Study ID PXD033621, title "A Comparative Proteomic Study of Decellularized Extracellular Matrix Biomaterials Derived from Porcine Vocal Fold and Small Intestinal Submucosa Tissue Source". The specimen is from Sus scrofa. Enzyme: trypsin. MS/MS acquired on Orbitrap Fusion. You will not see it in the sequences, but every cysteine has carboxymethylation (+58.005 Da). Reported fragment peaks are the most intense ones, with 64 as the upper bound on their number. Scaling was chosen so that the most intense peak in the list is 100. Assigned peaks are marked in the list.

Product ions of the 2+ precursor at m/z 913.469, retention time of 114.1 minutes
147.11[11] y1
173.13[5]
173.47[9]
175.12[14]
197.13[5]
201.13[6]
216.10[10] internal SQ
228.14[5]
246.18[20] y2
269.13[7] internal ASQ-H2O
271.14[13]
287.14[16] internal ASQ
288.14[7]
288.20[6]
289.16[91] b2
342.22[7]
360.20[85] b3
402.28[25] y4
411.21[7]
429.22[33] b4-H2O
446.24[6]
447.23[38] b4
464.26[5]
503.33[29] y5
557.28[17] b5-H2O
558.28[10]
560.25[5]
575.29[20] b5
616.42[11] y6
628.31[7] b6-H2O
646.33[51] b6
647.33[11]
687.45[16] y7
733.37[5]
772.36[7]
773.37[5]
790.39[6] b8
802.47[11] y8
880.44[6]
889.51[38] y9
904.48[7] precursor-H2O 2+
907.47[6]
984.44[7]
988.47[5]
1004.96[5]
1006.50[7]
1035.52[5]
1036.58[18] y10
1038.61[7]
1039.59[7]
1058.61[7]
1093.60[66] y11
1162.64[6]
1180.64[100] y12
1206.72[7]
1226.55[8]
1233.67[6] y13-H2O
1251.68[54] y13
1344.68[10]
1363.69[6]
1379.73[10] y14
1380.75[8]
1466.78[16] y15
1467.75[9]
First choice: (fo)-IFASQASGFSDALTGVVK
Confidence: 0.90
Elemental formula: C82H128N20O27; Theoretical neutral mass: 1824.9258 Da; Residues whose order the peaks leave open: I1-F2, G15-V16